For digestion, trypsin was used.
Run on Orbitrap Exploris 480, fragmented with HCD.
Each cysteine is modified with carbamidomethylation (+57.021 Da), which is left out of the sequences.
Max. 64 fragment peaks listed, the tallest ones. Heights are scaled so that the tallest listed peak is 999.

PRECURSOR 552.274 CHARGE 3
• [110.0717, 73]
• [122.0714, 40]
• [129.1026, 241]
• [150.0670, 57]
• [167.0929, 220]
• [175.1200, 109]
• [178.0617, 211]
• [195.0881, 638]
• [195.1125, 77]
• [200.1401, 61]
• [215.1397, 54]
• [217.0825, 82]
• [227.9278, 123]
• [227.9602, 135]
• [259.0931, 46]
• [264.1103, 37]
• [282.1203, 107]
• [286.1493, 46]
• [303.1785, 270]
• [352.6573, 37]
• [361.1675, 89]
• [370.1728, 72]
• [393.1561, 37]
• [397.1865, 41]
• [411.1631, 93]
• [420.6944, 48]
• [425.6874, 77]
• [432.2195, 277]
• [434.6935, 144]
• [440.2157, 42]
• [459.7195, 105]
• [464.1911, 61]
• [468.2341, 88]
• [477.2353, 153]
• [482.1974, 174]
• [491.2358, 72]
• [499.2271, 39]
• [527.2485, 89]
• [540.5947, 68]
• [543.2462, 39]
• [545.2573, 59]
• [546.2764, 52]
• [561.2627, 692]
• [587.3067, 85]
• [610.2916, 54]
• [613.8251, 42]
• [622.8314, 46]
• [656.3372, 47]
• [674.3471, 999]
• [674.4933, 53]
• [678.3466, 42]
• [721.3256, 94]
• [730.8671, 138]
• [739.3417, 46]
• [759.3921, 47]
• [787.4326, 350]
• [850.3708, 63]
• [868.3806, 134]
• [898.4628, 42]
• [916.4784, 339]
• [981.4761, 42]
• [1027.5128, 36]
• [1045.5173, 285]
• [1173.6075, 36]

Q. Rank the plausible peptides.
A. GHSEAKEEILEEQR [very high, 99%]

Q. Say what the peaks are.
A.
674.3471 y5
561.2627 y4
195.0881 b2
787.4326 y6
916.4784 y7
1045.5173 y8
432.2195 y3
303.1785 y2
167.0929 a2
482.1974 b5
434.6935 b8^2
730.8671 y12^2
868.3806 b8
175.1200 y1
282.1203 b3
721.3256 b7-H2O
411.1631 b4
361.1675 b7-H2O^2
587.3067 y9^2
217.0825 SE internal
425.6874 b8-H2O^2
110.0717 imm. H
370.1728 b7^2
491.2358 b9^2
850.3708 b8-H2O
464.1911 b5-H2O
200.1401 AK internal
610.2916 b6
546.2764 prec-H2O^3
656.3372 y5-H2O
739.3417 b7
286.1493 y2-NH3
259.0931 EE internal
622.8314 y10^2
613.8251 y10-H2O^2
981.4761 b9
678.3466 y11-H2O^2
898.4628 y7-H2O
543.2462 y4-H2O
264.1103 b3-H2O
393.1561 b4-H2O
1173.6075 y9
1027.5128 y8-H2O

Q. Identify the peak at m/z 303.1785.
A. That's y2 at m/z 303.1785, in other words the last 2 residues (QR), charge 1+.

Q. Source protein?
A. NADH dehydrogenase [ubiquinone] flavoprotein 3, mitochondrial (GW7_21326, G5B2V2, Heterocephalus glaber), residues 349 to 362 (shared; other genes: 1).

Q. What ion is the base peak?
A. What appears at m/z 674.3471 is y5, namely the last 5 residues (LEEQR), charge 1+.

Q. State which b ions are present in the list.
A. b2, b3, b4, b5, b6, b7, b8 and b9.